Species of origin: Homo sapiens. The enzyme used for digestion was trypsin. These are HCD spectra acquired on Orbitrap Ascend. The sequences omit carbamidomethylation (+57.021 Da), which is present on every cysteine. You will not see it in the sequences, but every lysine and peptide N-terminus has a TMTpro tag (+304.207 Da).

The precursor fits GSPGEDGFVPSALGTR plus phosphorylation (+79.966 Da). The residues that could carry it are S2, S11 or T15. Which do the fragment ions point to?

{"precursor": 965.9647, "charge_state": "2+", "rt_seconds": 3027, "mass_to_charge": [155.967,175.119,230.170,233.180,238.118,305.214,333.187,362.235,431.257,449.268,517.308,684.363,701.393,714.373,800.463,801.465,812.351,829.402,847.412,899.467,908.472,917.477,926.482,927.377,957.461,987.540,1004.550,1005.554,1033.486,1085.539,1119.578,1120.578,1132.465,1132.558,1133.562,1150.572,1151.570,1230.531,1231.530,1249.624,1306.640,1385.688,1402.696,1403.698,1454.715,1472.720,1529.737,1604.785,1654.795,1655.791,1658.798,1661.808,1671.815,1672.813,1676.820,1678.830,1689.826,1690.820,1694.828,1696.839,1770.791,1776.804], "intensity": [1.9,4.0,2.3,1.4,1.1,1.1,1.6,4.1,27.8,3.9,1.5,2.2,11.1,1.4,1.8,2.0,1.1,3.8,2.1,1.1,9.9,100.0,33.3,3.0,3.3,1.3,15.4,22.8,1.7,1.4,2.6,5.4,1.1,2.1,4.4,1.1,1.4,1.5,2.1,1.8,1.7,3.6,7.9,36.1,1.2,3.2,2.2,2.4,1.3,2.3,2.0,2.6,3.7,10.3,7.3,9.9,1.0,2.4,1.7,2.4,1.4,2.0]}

y7 at 701.393, y10 at 1004.550 and y14 at 1402.696: consistent with S2, not with S11. The evidence from y7 at 701.393, y10 at 1004.550 and y14 at 1402.696 fits S2 and not T15. The answer is S2, corresponding to GS[Phospho]PGEDGFVPSALGTR.

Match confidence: 99%
Peak annotations: 175.119 is y1, 305.214 is tag ion, 333.187 is y3, 362.235 is b1, 431.257 is b2-H3PO4, 517.308 is y5, 684.363 is y7-NH3, 701.393 is y7, 714.373 is b5-H3PO4, 800.463 is y8, 812.351 is b5, 829.402 is b6-H3PO4, 927.377 is b6, 1004.550 is y10, 1033.486 is b8-H3PO4, 1119.578 is y11, 1132.558 is b9-H3PO4, 1230.531 is b9, 1231.530 is b9 isotope, 1402.696 is y14